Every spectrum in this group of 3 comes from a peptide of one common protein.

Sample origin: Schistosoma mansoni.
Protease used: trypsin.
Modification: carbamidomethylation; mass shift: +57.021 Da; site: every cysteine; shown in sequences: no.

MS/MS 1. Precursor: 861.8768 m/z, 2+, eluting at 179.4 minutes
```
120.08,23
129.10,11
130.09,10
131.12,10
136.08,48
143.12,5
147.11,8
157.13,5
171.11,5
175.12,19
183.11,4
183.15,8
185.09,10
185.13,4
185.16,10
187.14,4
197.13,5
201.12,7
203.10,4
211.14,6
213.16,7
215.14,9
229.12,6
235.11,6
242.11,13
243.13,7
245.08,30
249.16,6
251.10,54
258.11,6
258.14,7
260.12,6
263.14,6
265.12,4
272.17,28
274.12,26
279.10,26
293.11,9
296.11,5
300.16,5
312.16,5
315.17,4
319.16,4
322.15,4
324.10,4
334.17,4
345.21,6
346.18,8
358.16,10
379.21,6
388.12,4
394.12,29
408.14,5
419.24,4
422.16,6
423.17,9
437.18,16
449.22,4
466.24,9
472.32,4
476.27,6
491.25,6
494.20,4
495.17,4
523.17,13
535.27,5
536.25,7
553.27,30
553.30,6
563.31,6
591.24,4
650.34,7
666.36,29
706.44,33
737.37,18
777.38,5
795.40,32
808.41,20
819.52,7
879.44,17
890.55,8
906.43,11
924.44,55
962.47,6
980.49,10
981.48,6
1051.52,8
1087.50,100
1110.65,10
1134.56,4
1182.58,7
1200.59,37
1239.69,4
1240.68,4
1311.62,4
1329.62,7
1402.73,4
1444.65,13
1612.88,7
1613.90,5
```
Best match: DYDELYEEISSGFR
Chance of being right: 99%
Close rivals: -
Explained peaks: [(120.08, "imm(F)"), (136.08, "imm(Y)"), (175.12, "y1"), (183.11, "internal-IS-H2O"), (201.12, "internal-IS"), (215.14, "internal-EL-CO"), (243.13, "internal-EL"), (245.08, "internal-DE"), (251.10, "a2"), (265.12, "internal-YE-CO"), (279.10, "b2"), (293.11, "internal-YE"), (358.16, "internal-DEL"), (379.21, "y3"), (394.12, "b3"), (408.14, "internal-YDE"), (422.16, "internal-YEE"), (449.22, "y4-NH3"), (466.24, "y4"), (495.17, "a4"), (523.17, "b4"), (536.25, "y5-NH3"), (553.27, "y5"), (666.36, "y6"), (777.38, "y7-H2O"), (795.40, "y7"), (906.43, "y8-H2O"), (924.44, "y8"), (1087.50, "y9"), (1182.58, "y10-H2O"), (1200.59, "y10"), (1311.62, "y11-H2O"), (1329.62, "y11"), (1444.65, "y12")]

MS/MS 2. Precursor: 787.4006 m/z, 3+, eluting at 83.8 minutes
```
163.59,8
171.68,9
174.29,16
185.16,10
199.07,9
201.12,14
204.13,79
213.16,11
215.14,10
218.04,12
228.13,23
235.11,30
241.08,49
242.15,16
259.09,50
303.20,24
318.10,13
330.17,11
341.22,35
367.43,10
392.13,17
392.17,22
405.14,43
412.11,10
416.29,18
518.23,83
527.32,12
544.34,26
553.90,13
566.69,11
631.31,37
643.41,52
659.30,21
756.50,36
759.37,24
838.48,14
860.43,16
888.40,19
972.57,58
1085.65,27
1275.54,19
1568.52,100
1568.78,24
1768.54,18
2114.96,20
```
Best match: M(ox)QEILQEEEELSEIVQLVGK
Chance of being right: 99%
Close rivals: -
Explained peaks: [(185.16, "internal-IV-CO"), (201.12, "internal-LS"), (204.13, "y2"), (213.16, "internal-IV"), (228.13, "internal-VQ"), (241.08, "internal-EE-H2O"), (242.15, "internal-LQ"), (259.09, "internal-EE"), (303.20, "y3"), (330.17, "internal-ELS"), (341.22, "internal-IVQ"), (405.14, "b3"), (416.29, "y4"), (518.23, "b4"), (527.32, "y5-NH3"), (544.34, "y5"), (631.31, "b5"), (643.41, "y6"), (756.50, "y7"), (759.37, "b6"), (888.40, "b7"), (972.57, "y9"), (1085.65, "y10"), (1275.54, "b10")]

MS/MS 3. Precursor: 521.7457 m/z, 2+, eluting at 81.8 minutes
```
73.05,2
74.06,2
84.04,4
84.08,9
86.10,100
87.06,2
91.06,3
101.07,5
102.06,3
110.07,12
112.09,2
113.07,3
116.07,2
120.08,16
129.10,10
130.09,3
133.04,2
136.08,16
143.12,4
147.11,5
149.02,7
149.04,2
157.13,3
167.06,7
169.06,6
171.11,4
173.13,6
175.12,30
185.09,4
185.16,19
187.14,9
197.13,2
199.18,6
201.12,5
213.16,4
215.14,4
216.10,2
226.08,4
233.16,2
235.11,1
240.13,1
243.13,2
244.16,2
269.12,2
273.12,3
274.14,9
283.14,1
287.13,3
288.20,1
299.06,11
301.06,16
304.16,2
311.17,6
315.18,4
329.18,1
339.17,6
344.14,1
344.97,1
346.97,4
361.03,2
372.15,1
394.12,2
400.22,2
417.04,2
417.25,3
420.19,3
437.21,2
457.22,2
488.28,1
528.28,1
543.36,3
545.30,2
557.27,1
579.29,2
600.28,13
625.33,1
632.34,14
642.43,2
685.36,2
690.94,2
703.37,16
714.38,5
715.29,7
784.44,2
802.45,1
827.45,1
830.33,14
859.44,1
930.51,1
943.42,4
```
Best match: VLDDYFDR
Chance of being right: 99%
Close rivals: -
Explained peaks: [(86.10, "imm(L/I)"), (112.09, "imm(R-NH3)"), (120.08, "imm(F)"), (136.08, "imm(Y)"), (175.12, "y1"), (185.16, "a2"), (213.16, "b2"), (273.12, "y2-NH3"), (344.14, "internal-LDD"), (394.12, "internal-DDY"), (420.19, "y3-NH3"), (437.21, "y3"), (600.28, "y4"), (830.33, "y6"), (943.42, "y7")]

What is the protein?
H(+)-transporting two-sector ATPase (A0A3Q0KP48).

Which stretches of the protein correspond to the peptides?
VLDDYFDR (462-469), MQEILQEEEELSEIVQLVGK (481-500), DYDELYEEISSGFR (602-615).

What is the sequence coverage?
Coverage by residue: 42 of 620 (7%).